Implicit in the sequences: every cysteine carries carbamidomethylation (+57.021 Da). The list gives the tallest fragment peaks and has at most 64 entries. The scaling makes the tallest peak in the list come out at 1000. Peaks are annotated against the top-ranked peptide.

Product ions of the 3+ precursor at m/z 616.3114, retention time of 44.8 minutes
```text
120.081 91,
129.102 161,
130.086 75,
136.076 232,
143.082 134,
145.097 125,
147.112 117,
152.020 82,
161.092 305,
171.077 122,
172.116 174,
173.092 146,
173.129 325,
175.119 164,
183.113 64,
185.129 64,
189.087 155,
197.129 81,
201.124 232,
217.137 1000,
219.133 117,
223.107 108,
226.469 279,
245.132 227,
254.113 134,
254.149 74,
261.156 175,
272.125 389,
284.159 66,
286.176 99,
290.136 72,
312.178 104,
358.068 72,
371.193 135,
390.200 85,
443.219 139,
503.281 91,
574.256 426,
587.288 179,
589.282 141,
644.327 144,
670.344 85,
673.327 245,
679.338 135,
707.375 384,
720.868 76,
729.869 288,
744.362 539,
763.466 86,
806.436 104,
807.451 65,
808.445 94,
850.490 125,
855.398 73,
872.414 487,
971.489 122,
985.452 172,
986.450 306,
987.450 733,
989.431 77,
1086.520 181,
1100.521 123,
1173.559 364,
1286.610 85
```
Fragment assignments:
mz,ion
175.119,y1 +R
312.178,y2 +H
443.219,y3 +M
574.256,y4 +M
673.327,y5 +V
744.362,y6 +A
872.414,y7 +Q
971.489,y8 +V
1086.520,y9 +D
1173.559,y10 +S
587.288,y10(2+)
1286.610,y11 +L
679.338,y12(2+) +A
729.869,y13(2+) +T
189.087,b2 +TS
290.136,b3 +T
855.398,y7-NH3
670.344,y12-H2O(2+)
720.868,y13-H2O(2+)
171.077,b2-H2O
272.125,b3-H2O
371.193,b4-H2O
161.092,a2
145.097,internal TA-CO
173.092,internal TA
173.129,internal TV-CO
183.113,internal TV-H2O
185.129,internal AL
201.124,internal TV
286.176,internal TAL
Best match: TSTVTALSDVQAVMMHR
Assignment confidence: 99%
Formula: C76H131N23O26S2 | Error: +2.5 ppm | Intensity explained: 49% | Bond coverage: 15 of 16 | Measured neutral mass: 1845.912 Da

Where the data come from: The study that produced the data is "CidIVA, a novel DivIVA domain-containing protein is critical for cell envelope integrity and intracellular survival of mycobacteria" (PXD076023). Sample details: organism: Mycobacterium smegmatis; material: cell lysate immunoprecipitate; treatment: anti-FLAG pull-down; time: 12 h growth. Digestion: trypsin. How were the spectra acquired? On orbitrap, using HCD.